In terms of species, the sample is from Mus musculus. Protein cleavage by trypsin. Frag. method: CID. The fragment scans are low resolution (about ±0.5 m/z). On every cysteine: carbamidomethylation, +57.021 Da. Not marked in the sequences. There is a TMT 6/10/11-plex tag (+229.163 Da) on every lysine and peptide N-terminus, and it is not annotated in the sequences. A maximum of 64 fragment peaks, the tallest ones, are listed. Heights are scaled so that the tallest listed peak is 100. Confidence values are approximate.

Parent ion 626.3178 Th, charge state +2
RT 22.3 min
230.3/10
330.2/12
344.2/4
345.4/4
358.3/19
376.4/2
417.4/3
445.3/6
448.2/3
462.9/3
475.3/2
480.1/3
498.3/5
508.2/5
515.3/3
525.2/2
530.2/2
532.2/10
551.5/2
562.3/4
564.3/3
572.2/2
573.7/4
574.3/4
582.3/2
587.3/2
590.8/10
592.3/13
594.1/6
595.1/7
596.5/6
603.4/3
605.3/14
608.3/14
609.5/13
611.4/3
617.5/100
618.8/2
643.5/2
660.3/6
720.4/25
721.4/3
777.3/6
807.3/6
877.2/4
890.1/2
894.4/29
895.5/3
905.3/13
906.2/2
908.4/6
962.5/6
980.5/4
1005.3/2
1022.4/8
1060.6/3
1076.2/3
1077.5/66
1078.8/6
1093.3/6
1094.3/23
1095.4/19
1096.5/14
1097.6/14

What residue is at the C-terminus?
Arginine [R].

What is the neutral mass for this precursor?
1250.621 Da. Working: subtract the proton mass 1.00728 from the m/z, then multiply by 2.

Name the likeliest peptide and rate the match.
QSFQGQGDR, probability 99%

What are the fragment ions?
475.3 is y_4, 532.2 is y_5, 660.3 is y_6, 807.3 is y_7, 894.4 is y_8, 358.3 is b_1, 445.3 is b_2, 592.3 is b_3, 720.4 is b_4, 777.3 is b_5, 905.3 is b_6, 962.5 is b_7, 1077.5 is b_8, 574.3 is b_3-H2O, 1060.6 is b_8-NH3, 330.2 is a_1, 564.3 is a_3, 617.5 is parent-H2O++, 721.4 is b_4 isotope, 895.5 is y_8 isotope, 906.2 is b_6 isotope